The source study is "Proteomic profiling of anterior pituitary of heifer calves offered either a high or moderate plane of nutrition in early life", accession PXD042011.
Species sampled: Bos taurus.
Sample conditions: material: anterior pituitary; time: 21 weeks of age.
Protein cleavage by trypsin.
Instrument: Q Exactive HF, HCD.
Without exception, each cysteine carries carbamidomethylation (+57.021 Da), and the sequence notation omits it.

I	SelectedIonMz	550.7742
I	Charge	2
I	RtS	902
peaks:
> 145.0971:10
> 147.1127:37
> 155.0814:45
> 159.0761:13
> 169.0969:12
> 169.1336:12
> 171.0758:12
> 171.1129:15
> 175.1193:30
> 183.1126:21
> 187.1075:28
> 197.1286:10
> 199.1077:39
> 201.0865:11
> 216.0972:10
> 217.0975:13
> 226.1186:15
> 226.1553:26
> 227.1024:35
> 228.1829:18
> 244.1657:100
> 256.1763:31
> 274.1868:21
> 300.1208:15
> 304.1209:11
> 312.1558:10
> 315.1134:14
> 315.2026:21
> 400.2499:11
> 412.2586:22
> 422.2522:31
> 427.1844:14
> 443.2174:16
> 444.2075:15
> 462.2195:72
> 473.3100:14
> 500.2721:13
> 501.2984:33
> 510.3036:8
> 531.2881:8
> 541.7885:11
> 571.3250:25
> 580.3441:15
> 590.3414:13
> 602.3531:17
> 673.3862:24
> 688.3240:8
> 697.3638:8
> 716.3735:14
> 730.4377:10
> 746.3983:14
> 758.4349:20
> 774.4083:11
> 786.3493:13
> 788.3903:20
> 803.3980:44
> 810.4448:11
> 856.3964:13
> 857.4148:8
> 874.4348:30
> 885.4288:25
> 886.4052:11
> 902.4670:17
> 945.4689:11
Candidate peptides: none found
Precursor neutral mass: 1099.534 Da